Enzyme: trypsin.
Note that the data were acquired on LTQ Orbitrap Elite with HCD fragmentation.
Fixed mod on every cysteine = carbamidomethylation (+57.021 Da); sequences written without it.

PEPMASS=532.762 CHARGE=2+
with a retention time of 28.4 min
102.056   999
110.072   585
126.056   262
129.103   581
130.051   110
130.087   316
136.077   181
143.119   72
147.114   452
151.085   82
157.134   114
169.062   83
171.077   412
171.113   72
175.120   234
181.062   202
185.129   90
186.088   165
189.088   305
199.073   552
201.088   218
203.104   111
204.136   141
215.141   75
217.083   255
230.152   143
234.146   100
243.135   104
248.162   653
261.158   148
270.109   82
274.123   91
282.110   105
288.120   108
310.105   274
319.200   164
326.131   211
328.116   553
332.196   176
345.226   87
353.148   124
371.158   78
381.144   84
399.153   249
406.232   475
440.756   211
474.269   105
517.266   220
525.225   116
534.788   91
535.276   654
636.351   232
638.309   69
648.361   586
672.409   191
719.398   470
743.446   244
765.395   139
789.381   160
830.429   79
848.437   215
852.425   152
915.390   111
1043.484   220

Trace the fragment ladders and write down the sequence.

The precursor m/z of 532.762 at charge 2+ translates to a neutral mass of 1063.509 Da.

From a start of water plus a proton (19.018), the y ions read from the C-terminal end:
y1 147.114: +128.096 = K
y2 248.162: +101.048 = T
y3 319.200: +71.038 = A
y4 406.232: +87.032 = S
y5 535.276: +129.044 = E
y6 648.361: +113.085 = L/I
y7 719.398: +71.037 = A
y8 848.437: +129.039 = E
Whole peptide (MH+) minus the last y ion: 216.08 = a gap consistent with D + T, or E + S

From these steps alone: <gap 216.08>EALESATK. L stands for leucine or isoleucine, which have the same mass.

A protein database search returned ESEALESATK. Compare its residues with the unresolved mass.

216.08 = ES (calculated 216.075)
Whole peptide: calculated 1063.503 Da, measured 1063.509.

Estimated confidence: 99%
Labelled peaks:
- y1, 147.114
- y2, 248.162
- y3, 319.200
- y4, 406.232
- y5, 535.276
- y6, 648.361
- y7, 719.398
- y8, 848.437
- b2, 217.083
- y1-H2O, 129.103
- y1-NH3, 130.087
- y2-H2O, 230.152
- y5-H2O, 517.266
- y8-H2O, 830.429
- b2-H2O, 199.073
- b3-H2O, 328.116
- b4-H2O, 399.153
- a1, 102.056
- a2, 189.088
- int(AL-CO), 157.134
- int(AL), 185.129
- int(EA), 201.088
- int(LE-CO), 215.141
- int(LE), 243.135
- int(SEA-H2O), 270.109
- int(SEA), 288.120